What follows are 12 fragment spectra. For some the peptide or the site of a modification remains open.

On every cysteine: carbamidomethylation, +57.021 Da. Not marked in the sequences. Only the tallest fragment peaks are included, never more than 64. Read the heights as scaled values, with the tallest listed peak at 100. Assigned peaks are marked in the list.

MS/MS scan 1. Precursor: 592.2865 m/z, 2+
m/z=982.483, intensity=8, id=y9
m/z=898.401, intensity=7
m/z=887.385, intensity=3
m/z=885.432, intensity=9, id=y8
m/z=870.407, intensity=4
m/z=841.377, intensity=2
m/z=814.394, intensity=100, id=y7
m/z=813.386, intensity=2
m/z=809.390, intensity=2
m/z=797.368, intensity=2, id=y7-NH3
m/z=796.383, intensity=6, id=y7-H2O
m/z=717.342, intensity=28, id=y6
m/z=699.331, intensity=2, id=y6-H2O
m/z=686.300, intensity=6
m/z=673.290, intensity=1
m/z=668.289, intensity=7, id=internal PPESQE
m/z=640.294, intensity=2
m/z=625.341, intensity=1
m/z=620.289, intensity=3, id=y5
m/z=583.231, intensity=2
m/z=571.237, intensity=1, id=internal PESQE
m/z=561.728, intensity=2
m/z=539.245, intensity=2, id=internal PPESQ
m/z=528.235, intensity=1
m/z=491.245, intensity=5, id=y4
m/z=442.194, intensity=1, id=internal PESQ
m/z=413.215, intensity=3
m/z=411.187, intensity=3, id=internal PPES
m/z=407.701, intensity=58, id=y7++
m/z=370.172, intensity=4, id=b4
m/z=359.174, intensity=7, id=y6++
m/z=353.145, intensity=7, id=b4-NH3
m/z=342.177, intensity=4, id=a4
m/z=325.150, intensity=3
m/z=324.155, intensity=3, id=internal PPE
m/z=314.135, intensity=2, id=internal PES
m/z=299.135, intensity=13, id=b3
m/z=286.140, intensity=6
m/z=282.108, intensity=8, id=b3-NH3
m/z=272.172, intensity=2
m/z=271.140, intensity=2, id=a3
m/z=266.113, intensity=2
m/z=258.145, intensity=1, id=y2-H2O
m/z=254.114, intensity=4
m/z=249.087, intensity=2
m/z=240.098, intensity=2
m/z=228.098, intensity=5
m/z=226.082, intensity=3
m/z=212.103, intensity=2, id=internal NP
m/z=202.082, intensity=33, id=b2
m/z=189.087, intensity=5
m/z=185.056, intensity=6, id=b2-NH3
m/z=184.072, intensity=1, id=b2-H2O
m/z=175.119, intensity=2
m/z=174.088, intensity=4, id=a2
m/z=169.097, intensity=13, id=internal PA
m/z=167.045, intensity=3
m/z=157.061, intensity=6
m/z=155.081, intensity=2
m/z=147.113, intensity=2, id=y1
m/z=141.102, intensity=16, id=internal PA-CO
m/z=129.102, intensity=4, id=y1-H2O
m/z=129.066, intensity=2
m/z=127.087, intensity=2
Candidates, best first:
- SNPAPPESQEK - secure
Formula: C49H78N14O20
Theoretical neutral mass: 1182.5517 Da
Protein match: Cytochrome c oxidase copper chaperone (COX17, Q14061)
Precursor neutral mass: 1182.558 Da

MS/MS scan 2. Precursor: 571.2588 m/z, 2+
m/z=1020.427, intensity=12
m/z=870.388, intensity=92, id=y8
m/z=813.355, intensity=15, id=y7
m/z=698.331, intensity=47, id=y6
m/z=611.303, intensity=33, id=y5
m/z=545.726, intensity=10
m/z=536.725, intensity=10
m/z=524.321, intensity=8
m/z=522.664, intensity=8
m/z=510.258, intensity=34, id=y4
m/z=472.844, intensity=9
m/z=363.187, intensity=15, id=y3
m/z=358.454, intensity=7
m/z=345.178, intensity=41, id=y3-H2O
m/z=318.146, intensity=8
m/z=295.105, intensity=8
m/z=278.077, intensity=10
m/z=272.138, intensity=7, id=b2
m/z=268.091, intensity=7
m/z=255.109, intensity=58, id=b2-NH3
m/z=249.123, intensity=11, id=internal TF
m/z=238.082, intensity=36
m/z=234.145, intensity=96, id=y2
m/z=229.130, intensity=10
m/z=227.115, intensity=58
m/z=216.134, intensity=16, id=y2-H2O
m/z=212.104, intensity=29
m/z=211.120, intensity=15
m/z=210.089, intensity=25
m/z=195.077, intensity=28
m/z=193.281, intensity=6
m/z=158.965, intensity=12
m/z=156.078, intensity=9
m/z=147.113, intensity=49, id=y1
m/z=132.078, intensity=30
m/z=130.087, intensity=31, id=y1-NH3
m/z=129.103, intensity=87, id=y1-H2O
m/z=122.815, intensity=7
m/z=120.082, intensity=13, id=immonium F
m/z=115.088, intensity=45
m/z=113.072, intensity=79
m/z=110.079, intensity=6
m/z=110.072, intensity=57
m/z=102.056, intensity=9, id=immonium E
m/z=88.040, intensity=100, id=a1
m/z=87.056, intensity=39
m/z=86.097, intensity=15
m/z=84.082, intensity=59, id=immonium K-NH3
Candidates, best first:
- N(deam)RGDSTFESK - uncertain
- NR(cit)GDSTFESK - uncertain
The fragments leave the site open.
Protein match: Fibrinogen alpha chain (FGA, P02671)
Precursor neutral mass: 1140.503 Da

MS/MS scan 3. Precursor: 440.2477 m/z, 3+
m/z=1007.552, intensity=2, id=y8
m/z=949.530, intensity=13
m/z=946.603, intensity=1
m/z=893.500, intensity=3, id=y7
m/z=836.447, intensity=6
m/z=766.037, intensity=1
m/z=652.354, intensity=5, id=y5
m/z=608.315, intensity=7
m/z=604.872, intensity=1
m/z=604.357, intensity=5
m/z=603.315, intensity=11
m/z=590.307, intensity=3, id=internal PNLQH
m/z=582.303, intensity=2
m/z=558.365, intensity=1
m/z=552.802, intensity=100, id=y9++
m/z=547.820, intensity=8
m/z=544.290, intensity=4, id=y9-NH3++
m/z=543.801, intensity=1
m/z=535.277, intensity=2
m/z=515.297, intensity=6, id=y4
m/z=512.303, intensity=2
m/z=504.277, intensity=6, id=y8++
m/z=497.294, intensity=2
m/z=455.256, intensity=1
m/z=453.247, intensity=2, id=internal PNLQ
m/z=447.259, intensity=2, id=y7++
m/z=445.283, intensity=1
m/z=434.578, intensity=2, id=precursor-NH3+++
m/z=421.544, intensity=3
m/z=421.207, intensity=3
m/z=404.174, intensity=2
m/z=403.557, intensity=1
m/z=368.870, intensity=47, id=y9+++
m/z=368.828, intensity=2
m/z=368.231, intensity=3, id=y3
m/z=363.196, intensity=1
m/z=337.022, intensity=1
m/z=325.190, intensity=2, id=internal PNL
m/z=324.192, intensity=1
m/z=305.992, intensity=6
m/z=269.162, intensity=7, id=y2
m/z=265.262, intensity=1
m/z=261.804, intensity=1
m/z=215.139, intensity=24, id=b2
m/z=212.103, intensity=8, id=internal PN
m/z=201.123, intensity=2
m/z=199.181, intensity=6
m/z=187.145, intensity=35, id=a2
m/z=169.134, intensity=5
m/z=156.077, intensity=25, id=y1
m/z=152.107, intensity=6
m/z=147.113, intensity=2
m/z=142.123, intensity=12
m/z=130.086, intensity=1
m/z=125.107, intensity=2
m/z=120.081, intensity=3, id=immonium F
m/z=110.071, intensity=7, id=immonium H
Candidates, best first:
- LTPNLQHFVLH - secure
Formula: C62H95N17O15
Theoretical neutral mass: 1317.7194 Da
Protein match: Rab proteins geranylgeranyltransferase component A 2 (CHML, P26374)
Precursor neutral mass: 1317.721 Da

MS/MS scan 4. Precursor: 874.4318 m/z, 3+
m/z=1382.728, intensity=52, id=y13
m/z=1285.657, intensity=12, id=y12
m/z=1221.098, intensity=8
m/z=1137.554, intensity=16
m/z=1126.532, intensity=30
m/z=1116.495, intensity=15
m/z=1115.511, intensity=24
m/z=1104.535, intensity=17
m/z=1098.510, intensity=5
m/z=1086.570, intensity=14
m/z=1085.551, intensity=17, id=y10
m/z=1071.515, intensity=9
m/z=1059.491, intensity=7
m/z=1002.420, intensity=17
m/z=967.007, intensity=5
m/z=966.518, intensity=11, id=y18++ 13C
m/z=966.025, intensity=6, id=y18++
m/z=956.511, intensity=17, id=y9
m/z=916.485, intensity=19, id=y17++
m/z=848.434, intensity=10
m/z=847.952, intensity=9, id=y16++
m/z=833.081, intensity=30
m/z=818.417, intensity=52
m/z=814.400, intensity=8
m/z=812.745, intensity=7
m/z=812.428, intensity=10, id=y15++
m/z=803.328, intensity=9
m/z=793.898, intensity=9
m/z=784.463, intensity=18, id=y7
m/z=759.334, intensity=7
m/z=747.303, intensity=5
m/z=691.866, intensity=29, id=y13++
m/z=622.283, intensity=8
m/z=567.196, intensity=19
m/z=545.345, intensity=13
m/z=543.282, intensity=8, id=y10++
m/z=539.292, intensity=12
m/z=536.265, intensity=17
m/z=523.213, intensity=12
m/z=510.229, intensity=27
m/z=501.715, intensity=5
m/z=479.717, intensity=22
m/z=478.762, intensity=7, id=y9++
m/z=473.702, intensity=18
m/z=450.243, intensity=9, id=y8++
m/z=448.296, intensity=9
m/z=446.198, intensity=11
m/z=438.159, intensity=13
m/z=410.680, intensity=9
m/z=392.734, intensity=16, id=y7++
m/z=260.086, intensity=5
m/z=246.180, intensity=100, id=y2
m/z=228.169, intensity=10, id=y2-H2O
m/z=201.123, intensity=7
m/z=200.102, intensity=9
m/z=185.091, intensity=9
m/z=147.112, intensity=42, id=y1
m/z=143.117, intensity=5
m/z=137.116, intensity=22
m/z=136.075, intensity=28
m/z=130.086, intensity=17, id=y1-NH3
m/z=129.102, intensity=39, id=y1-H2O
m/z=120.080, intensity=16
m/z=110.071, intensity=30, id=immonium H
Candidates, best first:
- (carb)-M(ox)EGGGAEVHAQLPSLEGDLRGPDVK - probable
Formula: C109H177N33O40S
Theoretical neutral mass: 2620.2551 Da
Protein match: Neuroblast differentiation-associated protein AHNAK (AHNAK, Q09666)
Precursor neutral mass: 2620.274 Da

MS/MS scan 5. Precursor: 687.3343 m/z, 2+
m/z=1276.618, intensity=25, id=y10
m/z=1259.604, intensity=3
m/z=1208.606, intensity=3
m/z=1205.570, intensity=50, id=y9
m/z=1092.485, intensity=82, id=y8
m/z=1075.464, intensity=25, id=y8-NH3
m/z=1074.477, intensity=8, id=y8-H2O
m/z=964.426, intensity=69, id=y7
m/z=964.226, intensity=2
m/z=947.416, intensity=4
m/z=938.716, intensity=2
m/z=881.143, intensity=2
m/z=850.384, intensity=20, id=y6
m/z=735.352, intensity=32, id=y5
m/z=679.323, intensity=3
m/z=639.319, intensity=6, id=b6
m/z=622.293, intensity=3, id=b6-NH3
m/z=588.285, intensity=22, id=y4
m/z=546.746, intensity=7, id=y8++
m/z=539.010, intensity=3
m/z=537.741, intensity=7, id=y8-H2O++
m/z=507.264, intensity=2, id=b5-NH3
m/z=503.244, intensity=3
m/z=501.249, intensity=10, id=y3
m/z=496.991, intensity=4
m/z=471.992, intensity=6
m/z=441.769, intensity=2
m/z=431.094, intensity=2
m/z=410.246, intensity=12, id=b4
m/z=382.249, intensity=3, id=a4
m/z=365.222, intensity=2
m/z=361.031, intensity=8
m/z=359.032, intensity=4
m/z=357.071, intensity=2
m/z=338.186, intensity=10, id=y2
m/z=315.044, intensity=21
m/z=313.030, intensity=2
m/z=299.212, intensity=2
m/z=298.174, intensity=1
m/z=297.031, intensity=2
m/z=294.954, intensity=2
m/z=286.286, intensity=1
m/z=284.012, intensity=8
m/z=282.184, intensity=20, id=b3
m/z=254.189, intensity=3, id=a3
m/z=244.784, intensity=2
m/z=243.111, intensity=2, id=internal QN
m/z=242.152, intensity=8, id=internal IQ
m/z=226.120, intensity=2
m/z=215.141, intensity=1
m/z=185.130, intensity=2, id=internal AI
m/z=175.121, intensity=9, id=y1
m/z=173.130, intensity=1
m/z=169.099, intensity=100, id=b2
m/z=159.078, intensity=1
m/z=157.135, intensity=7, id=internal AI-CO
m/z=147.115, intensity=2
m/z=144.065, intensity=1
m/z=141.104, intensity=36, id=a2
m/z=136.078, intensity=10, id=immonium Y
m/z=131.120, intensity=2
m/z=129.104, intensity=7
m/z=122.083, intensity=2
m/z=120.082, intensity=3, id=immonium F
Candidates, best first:
- PAIQNDFSYYR - secure
Formula: C63H88N16O19
Theoretical neutral mass: 1372.6412 Da
Precursor neutral mass: 1372.654 Da

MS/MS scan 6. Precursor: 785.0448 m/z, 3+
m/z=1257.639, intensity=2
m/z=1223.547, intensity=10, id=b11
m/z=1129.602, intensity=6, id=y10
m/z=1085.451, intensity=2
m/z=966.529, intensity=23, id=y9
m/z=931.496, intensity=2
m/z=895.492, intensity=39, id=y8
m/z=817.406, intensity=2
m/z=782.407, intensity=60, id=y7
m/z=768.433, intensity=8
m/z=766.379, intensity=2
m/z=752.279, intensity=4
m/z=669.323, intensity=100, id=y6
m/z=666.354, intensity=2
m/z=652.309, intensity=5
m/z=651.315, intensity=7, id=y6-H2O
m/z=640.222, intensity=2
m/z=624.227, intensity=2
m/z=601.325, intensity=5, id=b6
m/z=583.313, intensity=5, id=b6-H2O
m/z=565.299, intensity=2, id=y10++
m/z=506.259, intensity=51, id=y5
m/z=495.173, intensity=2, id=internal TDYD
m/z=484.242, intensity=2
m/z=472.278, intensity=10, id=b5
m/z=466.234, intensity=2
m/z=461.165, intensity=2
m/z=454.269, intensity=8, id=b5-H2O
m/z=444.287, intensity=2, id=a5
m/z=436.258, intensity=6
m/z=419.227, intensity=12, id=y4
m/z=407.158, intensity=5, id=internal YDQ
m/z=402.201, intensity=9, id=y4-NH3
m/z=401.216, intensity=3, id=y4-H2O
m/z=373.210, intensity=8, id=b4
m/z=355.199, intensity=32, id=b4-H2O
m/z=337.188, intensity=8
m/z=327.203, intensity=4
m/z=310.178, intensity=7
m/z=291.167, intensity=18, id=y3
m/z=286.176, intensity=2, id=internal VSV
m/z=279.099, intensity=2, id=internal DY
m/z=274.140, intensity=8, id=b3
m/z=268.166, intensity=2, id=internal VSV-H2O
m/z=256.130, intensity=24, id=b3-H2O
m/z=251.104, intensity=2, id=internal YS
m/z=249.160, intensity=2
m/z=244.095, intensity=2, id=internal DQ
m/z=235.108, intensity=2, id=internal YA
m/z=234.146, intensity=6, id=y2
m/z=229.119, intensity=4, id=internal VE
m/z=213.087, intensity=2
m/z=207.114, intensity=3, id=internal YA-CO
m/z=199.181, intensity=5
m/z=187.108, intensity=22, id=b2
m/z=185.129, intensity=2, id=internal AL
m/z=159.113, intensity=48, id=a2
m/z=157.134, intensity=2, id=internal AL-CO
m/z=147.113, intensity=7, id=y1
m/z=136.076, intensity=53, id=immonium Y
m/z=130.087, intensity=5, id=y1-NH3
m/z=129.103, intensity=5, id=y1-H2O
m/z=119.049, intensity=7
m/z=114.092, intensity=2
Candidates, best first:
- SVSVVETDYDQYALLYSQGSK selected as M+1 - favoured
- SVSVVETDYDQ(deam)YALLYSQGSK - outside chance
The 1 Da shift has two readings: isotope or deamidation.
Protein match: Prostaglandin-H2 D-isomerase (PTGDS, P41222)
Precursor neutral mass: 2352.113 Da (M+1 peak)

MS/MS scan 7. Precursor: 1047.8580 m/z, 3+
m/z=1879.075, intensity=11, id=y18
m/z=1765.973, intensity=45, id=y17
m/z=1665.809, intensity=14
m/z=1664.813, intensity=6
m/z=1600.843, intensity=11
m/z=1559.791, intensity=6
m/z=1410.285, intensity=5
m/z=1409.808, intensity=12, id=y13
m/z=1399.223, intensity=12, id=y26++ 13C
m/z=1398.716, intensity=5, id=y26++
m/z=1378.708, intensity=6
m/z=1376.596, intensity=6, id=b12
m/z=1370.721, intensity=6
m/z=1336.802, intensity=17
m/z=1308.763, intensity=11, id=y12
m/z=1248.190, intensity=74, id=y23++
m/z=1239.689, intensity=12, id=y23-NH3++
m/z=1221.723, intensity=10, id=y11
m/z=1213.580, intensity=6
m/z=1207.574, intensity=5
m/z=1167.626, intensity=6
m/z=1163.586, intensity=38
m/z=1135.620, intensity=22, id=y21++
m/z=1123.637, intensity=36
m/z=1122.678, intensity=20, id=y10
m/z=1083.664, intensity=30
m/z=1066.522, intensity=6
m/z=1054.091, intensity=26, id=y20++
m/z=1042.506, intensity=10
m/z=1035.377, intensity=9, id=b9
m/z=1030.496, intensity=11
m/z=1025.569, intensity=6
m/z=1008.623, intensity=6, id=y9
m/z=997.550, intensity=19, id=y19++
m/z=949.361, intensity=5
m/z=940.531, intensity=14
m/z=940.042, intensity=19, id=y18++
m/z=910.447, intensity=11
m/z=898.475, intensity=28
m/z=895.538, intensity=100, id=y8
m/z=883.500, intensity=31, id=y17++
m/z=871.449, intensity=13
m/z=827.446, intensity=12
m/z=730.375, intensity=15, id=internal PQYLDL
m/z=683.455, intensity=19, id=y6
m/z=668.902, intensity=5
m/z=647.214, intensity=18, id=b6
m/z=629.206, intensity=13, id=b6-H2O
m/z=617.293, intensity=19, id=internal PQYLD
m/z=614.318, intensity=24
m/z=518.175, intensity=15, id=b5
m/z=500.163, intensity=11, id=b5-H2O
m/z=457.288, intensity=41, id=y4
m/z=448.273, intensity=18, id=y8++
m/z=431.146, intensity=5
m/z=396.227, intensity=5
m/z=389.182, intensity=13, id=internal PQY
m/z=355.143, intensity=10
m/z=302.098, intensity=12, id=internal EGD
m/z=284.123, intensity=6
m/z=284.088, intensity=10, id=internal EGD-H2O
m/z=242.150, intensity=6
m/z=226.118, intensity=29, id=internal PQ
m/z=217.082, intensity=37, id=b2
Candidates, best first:
- SEEGDEPQYLDLPSTATSVNIPDLLPGRK - secure
Formula: C136H217N35O50
Theoretical neutral mass: 3140.5514 Da
Protein match: Fibronectin (FN1, P02751)
Precursor neutral mass: 3140.552 Da

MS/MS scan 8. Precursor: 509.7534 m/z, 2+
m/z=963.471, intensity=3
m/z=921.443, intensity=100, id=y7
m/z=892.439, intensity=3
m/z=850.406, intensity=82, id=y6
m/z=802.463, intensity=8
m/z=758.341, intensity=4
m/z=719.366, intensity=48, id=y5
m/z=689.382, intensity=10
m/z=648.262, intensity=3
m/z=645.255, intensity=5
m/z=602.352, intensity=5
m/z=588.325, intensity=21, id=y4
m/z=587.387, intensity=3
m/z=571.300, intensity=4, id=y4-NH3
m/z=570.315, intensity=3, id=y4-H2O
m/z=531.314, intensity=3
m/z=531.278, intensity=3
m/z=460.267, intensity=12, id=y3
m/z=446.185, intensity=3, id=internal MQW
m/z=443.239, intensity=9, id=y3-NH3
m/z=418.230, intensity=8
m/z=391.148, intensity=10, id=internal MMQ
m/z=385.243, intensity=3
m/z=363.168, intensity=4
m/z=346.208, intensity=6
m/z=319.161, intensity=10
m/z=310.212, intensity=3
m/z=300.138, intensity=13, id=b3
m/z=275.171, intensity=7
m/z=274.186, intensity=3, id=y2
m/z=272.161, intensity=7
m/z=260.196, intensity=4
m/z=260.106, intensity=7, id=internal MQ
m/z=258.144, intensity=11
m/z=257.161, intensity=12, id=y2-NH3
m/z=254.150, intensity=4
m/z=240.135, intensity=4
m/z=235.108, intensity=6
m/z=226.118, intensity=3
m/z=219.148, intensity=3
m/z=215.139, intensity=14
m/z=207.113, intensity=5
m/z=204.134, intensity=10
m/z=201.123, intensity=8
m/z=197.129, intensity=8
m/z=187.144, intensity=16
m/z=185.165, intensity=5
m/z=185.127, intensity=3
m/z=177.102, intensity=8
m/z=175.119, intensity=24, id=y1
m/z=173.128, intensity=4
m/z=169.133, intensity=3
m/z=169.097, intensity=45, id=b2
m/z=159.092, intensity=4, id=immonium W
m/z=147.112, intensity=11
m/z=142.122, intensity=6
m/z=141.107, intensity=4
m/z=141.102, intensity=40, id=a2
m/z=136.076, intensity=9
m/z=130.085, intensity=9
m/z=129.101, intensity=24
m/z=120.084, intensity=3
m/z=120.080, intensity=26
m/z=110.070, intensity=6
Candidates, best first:
- PAMMQWVR - secure
Formula: C45H71N13O10S2
Theoretical neutral mass: 1017.4888 Da
Protein match: PI-PLC X domain-containing protein 3 (PLCXD3, Q63HM9)
Precursor neutral mass: 1017.492 Da

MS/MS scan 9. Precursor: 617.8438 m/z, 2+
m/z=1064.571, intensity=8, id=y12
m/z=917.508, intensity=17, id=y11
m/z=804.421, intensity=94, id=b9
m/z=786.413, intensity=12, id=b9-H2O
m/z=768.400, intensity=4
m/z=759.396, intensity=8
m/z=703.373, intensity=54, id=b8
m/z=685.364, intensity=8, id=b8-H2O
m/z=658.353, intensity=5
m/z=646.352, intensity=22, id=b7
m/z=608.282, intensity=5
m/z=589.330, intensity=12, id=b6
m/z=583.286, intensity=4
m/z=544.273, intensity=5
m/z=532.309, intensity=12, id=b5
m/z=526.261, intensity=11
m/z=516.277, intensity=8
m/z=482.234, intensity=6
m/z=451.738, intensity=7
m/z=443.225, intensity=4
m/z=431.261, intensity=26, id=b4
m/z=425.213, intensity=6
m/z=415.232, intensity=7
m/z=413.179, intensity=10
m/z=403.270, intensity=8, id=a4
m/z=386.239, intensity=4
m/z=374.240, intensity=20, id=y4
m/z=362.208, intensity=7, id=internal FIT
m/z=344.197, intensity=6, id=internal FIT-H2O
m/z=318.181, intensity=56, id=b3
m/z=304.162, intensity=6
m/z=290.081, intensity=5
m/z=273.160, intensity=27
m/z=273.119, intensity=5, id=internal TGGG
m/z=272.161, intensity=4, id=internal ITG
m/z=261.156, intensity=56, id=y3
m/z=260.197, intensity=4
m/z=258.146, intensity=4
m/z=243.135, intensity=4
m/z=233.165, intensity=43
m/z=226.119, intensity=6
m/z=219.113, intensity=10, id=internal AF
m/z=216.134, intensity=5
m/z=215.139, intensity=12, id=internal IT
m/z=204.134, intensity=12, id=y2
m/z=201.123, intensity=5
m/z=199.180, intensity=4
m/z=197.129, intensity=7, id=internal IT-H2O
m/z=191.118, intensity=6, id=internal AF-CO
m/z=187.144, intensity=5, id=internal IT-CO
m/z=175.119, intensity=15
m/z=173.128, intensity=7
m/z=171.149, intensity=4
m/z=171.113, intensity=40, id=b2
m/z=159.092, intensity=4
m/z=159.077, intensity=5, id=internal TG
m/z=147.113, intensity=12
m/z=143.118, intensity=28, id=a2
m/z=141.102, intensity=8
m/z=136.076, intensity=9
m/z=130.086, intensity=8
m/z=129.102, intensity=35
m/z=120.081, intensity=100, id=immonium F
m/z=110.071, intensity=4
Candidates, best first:
- VAFITGGGTGLGKG - secure
Formula: C55H91N15O17
Theoretical neutral mass: 1233.6717 Da
Protein match: 2,4-dienoyl-CoA reductase [(3E)-enoyl-CoA-producing], mitochondrial (DECR1, Q16698)
Precursor neutral mass: 1233.673 Da

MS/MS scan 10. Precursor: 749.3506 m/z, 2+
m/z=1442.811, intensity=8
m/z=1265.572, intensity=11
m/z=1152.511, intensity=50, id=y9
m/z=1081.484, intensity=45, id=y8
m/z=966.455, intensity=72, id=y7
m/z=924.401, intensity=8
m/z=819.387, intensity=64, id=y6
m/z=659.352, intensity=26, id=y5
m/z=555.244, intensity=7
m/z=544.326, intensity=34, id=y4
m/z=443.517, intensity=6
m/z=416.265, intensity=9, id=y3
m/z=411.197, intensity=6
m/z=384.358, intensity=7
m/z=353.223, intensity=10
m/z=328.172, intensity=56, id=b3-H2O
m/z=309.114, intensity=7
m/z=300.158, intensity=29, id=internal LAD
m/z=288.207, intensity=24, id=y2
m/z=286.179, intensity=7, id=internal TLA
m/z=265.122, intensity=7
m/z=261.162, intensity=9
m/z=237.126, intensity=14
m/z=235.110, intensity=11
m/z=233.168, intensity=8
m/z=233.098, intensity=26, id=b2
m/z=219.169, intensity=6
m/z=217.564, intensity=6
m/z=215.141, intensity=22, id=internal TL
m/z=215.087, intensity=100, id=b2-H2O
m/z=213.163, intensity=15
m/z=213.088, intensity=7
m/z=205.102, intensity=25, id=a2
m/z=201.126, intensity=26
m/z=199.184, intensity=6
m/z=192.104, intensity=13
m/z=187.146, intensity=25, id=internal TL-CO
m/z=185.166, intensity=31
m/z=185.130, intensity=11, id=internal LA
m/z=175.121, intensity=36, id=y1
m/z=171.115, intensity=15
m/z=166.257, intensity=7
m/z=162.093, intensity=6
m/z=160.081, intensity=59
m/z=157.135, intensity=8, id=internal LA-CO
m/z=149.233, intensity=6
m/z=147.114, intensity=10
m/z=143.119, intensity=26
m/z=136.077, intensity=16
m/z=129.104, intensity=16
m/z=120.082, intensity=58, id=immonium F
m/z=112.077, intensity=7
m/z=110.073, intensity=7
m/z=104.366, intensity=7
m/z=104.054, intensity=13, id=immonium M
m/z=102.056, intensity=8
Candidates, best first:
- MTLADFCDQQLR - secure
Formula: C62H100N18O21S2
Theoretical neutral mass: 1496.6752 Da
Protein match: DNA-dependent protein kinase catalytic subunit (PRKDC, P78527)
Precursor neutral mass: 1496.687 Da

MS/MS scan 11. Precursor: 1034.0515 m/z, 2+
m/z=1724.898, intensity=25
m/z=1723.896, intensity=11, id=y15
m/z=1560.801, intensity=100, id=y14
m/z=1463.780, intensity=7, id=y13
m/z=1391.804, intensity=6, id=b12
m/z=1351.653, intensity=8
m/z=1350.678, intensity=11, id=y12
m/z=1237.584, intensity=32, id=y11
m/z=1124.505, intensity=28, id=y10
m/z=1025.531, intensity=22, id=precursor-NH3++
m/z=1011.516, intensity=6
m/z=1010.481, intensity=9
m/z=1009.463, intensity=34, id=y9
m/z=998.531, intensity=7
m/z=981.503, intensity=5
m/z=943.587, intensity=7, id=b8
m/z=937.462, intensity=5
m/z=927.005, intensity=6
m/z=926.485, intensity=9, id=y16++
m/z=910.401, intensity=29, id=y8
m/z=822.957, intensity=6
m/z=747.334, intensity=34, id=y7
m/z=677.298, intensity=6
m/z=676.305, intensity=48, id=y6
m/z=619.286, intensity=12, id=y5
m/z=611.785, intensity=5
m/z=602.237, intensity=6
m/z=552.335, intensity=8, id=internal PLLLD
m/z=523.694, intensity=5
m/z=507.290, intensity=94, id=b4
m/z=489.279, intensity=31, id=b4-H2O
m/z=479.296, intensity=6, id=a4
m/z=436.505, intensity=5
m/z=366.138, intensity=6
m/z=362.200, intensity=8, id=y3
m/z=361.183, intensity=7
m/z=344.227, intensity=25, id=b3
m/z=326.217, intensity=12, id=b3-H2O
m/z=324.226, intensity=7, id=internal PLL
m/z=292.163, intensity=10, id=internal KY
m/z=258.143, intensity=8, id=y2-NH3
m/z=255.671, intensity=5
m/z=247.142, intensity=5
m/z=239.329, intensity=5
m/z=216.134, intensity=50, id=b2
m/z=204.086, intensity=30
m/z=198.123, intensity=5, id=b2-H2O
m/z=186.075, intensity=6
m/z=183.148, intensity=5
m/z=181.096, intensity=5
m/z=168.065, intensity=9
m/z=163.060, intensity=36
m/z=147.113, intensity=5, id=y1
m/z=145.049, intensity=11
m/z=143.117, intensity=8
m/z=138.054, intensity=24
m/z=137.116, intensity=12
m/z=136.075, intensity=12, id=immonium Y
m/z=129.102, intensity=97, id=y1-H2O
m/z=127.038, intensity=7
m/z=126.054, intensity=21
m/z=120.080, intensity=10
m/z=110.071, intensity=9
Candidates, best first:
- SKKYPLLLDVYAGPCSQK - secure
Formula: C94H151N23O27S
Theoretical neutral mass: 2066.0870 Da
Protein match: Dipeptidyl peptidase 4 (DPP4, P27487)
Precursor neutral mass: 2066.088 Da

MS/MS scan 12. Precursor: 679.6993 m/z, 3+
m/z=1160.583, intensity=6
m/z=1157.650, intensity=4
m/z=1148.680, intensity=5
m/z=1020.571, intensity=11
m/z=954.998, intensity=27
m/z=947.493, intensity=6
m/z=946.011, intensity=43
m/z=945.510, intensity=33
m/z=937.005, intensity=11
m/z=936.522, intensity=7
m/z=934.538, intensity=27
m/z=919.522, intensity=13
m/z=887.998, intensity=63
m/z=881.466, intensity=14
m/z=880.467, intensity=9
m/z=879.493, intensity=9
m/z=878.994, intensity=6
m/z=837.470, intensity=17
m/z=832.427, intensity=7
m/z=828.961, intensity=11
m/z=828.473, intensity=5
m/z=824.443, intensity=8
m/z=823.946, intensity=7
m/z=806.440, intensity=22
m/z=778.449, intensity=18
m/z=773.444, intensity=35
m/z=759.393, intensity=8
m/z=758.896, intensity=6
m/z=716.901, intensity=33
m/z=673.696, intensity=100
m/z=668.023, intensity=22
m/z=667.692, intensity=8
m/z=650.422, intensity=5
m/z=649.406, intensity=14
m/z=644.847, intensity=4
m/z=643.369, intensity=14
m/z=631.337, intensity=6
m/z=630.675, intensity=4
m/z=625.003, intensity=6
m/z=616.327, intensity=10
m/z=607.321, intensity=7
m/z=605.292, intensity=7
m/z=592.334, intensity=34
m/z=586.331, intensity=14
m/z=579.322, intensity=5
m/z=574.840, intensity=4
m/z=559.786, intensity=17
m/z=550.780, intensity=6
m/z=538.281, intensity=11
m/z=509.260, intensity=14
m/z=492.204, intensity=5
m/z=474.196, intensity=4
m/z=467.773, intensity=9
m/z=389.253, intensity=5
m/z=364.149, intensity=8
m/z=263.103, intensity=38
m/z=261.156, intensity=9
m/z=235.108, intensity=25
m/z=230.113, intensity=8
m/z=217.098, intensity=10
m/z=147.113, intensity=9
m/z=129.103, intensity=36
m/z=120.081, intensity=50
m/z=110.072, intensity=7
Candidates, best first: no reliable match
Precursor neutral mass: 2036.076 Da

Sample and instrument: Species of origin: Homo sapiens. The peptide ions were fragmented by HCD.